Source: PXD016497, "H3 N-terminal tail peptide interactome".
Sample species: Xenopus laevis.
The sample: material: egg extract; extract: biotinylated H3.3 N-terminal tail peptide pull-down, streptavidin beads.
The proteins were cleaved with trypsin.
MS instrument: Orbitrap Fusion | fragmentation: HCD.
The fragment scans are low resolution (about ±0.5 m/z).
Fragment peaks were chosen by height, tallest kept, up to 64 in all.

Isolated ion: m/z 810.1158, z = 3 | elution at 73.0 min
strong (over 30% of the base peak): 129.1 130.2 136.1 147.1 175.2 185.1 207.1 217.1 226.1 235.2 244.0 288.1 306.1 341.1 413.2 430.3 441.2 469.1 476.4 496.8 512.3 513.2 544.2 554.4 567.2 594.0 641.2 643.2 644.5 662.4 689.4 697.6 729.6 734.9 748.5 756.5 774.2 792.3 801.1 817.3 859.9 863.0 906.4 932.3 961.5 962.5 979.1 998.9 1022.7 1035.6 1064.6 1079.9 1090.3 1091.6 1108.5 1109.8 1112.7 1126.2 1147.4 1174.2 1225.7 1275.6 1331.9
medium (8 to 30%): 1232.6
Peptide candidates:
1. FSAYIKNPNPALNQNLVNGLLK (99%)
Elemental formula: C111H178N30O31 | Error: -0.8 ppm | Intensity explained: 30% | Bonds covered: 10 of 21 | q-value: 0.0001 | Protein match: Chloride intracellular channel protein (clic1.L, Q6GP73) | Taxon: Xenopus laevis | Measured neutral mass: 2427.326 Da | Order not fixed by the main ion series: F1-S2, Y4-K6, N7-N9, P10-A11, N13-N15, L16-V17, G19-L21
Matched peaks: 129.1: y(1)-H2O, 1112.7: y(10), 147.1: y(1), 136.1: immonium Y, 859.9: y(16)^2+, 1035.6: b(9), 1225.7: y(11), 288.1: b(3)-H2O, 207.1: a(2), 235.2: b(2), 544.2: y(5), 430.3: y(4), 217.1: b(2)-H2O, 697.6: y(13)^2+, 756.5: y(7), 306.1: b(3)